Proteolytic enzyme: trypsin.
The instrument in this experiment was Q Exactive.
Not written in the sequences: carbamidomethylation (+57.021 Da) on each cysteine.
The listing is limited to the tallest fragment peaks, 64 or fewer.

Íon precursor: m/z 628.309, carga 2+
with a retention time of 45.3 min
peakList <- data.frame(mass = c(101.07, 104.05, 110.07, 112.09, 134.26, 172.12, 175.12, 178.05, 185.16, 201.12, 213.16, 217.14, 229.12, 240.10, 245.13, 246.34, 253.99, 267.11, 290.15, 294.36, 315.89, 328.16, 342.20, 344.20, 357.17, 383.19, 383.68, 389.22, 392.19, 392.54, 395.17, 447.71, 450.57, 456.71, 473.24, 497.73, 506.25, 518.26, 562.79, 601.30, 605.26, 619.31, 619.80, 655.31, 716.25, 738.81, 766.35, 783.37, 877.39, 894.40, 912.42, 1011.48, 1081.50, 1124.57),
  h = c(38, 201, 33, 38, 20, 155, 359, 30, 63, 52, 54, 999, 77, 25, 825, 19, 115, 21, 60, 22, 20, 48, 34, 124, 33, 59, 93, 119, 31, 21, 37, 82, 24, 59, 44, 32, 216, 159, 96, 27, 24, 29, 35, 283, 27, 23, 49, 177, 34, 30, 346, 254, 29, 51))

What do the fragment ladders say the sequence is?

For the precursor at m/z 628.309 in charge state 2+, the neutral mass is 1254.603 Da.

y series, reading in from the C-terminus, initial value water plus a proton (19.018):
y1 175.12: +156.10 = R
y2 290.15: +115.03 = D
y3 389.22: +99.07 = V
y4 518.26: +129.04 = E
y5 655.31: +137.05 = H
y6 783.37: +128.06 = Q
y7 912.42: +129.05 = E
y8 1011.48: +99.06 = V
y9 1124.57: +113.09 = L/I
MH+ exceeds the last y ion by 131.04, corresponding to M

Starting from a proton (1.007), the b series reads from the N-terminus:
b2 245.13: +244.12 = a mass that would fit F + P, or L/I + M
b3 344.20: +99.07 = V
b4 473.24: +129.04 = E
b5 601.30: +128.06 = Q
b? 1081.50: +480.20 = a gap that this step does not resolve
MH+ - H2O - last b ion: 156.10 = R

matched_peptide = MLVEQHEVDR; calculated_mass = 1254.603 Da. Caveat: nothing in these steps tells L from I.

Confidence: 99%
Fragment matches: y1 at 175.12 | y2 at 290.15 | y3 at 389.22 | y4 at 518.26 | y5 at 655.31 | y5++ at 328.16 | y6 at 783.37 | y6++ at 392.19 | y7 at 912.42 | y7++ at 456.71 | y8 at 1011.48 | y8++ at 506.25 | y9 at 1124.57 | y9++ at 562.79 | b2 at 245.13 | b3 at 344.20 | b4 at 473.24 | b5 at 601.30 | b9 at 1081.50 | y6-NH3 at 766.35 | y6-H2O++ at 383.19 | y6-NH3++ at 383.68 | y7-H2O at 894.40 | y7-H2O++ at 447.71 | y8-NH3++ at 497.73 | a2 at 217.14 | int(LV-CO) at 185.16 | int(VE-CO) at 201.12 | int(LV) at 213.16 | int(VE) at 229.12 | int(HE) at 267.11 | int(LVE) at 342.20 | int(VEQ) at 357.17 | int(EQH) at 395.17 | Q immonium at 101.07 | M immonium at 104.05 | H immonium at 110.07 | R-NH3 immonium at 112.09